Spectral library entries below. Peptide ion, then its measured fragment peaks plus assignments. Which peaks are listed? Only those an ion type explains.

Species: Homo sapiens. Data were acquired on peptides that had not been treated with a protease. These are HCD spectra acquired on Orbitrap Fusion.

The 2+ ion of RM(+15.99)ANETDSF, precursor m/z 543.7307
peak 84.045 51 imm E-H2O
peak 120.082 88 imm F
peak 166.088 100 y(1)
peak 253.121 98 y(2)
peak 461.195 55 b(8)++
peak 489.227 35 b(4)
peak 534.725 48 parent-H2O++
peak 618.273 38 b(5)
peak 719.320 28 b(6)
peak 770.351 77 b(7)-CH4SO
peak 834.350 91 b(7)
peak 921.373 58 b(8)
ID confidence: almost certain, 99%

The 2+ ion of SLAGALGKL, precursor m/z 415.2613
peak 84.081 13 imm K-NH3
peak 86.096 54 imm L/I
peak 101.071 1 int. AG-CO
peak 129.066 4 int. AG
peak 132.102 5 y(1)
peak 143.118 2 int. LG-CO
peak 157.134 7 int. LA-CO
peak 171.113 2 int. LG
peak 173.129 100 a(2)
peak 185.129 6 int. LA
peak 186.124 18 int. GK
peak 200.103 7 int. AGA
peak 201.124 37 b(2)
peak 242.151 2 int. LAG
peak 243.171 2 y(2)-NH3
peak 260.197 7 y(2)
peak 272.161 6 b(3)
peak 299.172 2 int. GALG
peak 299.208 3 y(3)-H2O
peak 313.188 2 int. LAGA
peak 315.203 2 y(7)++
peak 317.219 13 y(3)
peak 382.209 2 b(5)-H2O
peak 400.220 2 b(5)
peak 430.303 7 y(4)
peak 501.340 3 y(5)
peak 558.362 18 y(6)
peak 629.399 63 y(7)
peak 698.421 3 b(8)
ID confidence: almost certain, 99%

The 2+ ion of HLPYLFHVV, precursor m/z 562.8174
peak 86.096 23 imm L/I
peak 110.071 100 imm H
peak 120.081 9 imm F
peak 136.076 6 imm Y
peak 209.140 9 int. HV-CO
peak 217.155 3 y(2)
peak 223.156 70 a(2)
peak 233.129 11 int. PY-CO
peak 237.135 11 int. HV
peak 251.151 76 b(2)
peak 257.140 4 int. FH-CO
peak 261.124 19 int. PY
peak 285.135 11 int. FH
peak 354.214 11 y(3)
peak 374.208 13 int. LPY
peak 384.204 5 int. FHV
peak 398.219 5 int. LFH
peak 454.743 14 b(7)++
peak 501.282 5 y(4)
peak 504.277 12 b(8)++
peak 511.267 3 b(4)
peak 521.276 6 int. PYLF
peak 624.350 3 b(5)
peak 658.335 21 int. PYLFH
peak 743.424 3 a(6)
peak 757.404 20 int. PYLFHV
peak 771.419 18 b(6)
peak 874.482 51 y(7)
peak 987.567 3 y(8)
ID confidence: almost certain, 99%